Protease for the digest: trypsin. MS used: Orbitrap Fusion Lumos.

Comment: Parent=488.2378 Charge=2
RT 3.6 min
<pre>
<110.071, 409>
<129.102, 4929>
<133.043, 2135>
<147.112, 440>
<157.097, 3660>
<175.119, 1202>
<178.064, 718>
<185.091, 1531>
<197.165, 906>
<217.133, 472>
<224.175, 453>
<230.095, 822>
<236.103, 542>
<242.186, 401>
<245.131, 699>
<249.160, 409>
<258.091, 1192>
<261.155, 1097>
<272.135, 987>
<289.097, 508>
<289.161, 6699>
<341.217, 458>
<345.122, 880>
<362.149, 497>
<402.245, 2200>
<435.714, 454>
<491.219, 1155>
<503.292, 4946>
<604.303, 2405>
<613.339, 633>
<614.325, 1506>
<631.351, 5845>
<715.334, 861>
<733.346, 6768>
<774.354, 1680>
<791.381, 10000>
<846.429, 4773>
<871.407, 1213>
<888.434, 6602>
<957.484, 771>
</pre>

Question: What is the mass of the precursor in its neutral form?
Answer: 974.461 Da, the result of (m/z minus 1.00728) times 2.

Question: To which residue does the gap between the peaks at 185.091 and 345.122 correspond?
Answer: The spacing of 160.031 matches cysteine (C) with carbamidomethylation, whose residue mass is 160.031.

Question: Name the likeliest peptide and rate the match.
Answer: SPC[+57.0215]QTLGGR
Match probability: 0.99
Other candidates: n/a

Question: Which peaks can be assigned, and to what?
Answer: 133.043 [Imm-C(cam)], 157.097 [a2], 175.119 [y1], 185.091 [b2], 230.095 [int. PC[+57.0215]-CO], 258.091 [int. PC[+57.0215]], 272.135 [y3-NH3], 289.097 [int. C[+57.0215]Q], 289.161 [y3], 345.122 [b3], 402.245 [y4], 435.714 [y8-H2O++], 503.292 [y5], 613.339 [y6-H2O], 614.325 [y6-NH3], 631.351 [y6], 774.354 [y7-NH3], 791.381 [y7], 871.407 [y8-NH3], 888.434 [y8]